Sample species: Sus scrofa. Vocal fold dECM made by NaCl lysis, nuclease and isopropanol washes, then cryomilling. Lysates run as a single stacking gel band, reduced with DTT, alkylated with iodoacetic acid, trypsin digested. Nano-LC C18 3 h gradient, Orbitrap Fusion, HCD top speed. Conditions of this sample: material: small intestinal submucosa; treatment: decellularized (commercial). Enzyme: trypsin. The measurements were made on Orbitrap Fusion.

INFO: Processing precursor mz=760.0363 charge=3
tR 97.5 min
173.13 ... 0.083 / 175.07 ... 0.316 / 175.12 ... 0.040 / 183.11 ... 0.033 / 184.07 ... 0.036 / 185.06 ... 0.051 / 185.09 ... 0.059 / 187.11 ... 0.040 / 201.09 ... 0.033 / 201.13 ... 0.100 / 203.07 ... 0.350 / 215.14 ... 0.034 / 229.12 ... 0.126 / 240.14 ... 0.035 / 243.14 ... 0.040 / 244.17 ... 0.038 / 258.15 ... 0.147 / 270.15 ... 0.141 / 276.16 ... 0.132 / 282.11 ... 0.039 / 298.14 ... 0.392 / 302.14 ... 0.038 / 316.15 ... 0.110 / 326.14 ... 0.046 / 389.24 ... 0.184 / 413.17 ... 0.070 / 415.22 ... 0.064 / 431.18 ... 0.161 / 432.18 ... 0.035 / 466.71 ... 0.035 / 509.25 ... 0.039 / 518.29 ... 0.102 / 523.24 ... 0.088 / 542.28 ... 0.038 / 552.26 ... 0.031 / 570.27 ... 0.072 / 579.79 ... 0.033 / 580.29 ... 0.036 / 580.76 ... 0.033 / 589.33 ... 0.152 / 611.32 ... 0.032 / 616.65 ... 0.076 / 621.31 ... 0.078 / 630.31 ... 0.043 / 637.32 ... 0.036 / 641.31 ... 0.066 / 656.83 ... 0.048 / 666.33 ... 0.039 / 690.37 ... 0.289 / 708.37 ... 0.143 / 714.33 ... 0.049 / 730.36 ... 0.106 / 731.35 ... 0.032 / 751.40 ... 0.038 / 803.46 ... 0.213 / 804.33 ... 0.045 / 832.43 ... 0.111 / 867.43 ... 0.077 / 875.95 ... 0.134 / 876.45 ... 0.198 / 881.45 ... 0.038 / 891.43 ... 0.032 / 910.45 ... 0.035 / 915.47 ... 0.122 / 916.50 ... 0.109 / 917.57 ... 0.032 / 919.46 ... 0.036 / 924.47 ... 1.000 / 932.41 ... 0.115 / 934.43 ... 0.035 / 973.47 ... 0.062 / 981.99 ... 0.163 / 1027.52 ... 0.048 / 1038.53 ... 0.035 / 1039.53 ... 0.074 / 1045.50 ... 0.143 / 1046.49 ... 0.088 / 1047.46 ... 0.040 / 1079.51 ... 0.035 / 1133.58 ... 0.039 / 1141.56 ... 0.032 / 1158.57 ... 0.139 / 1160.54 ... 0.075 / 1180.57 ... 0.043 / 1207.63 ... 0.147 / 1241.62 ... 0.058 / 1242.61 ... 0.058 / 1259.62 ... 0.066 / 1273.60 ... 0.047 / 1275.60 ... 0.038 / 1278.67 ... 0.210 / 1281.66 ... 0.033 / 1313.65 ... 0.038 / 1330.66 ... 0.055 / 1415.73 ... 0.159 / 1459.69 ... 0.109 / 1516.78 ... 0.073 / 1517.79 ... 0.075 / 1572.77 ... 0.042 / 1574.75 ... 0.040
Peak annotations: 173.13 (int SL-CO) | 175.07 (a(2)) | 183.11 (int SL-H2O) | 185.06 (b(2)-H2O) | 185.09 (int PS) | 201.09 (int AE) | 201.13 (int SL) | 203.07 (b(2)) | 215.14 (int LT) | 229.12 (int LD) | 243.14 (int EI) | 258.15 (y(2)-H2O) | 276.16 (y(2)) | 298.14 (b(3)-H2O) | 302.14 (int TAE) | 316.15 (b(3)) | 389.24 (y(3)) | 413.17 (b(4)-H2O) | 431.18 (b(4)) | 518.29 (y(4)) | 570.27 (int PSFTH) | 589.33 (y(5)) | 641.31 (int PSFTHA) | 690.37 (y(6)) | 708.37 (y(12)²⁺) | 803.46 (y(7)) | 832.43 (y(14)²⁺) | 867.43 (y(15)-NH3²⁺) | 875.95 (y(15)²⁺) | 876.45 (y(15)²⁺ isotope) | 915.47 (y(16)-H2O²⁺) | 924.47 (y(16)²⁺) | 973.47 (y(17)-NH3²⁺) | 981.99 (y(17)²⁺) | 1038.53 (y(18)²⁺) | 1207.63 (y(10)) | 1278.67 (y(11)) | 1415.73 (y(12)) | 1516.78 (y(13)) | 1517.79 (y(13) isotope)
Plausible peptides:
1) DSLDPSFTHAM[Dioxidation]QLLTAEIEK 0.85
Molecular formula: C98H156N24O36S
Monoisotopic mass: 2277.0835 Da
Bonds covered: 15 of 19
Precursor neutral mass: 2277.087 Da
Order taken from the database: D1-S2, M11-L13, E19-K20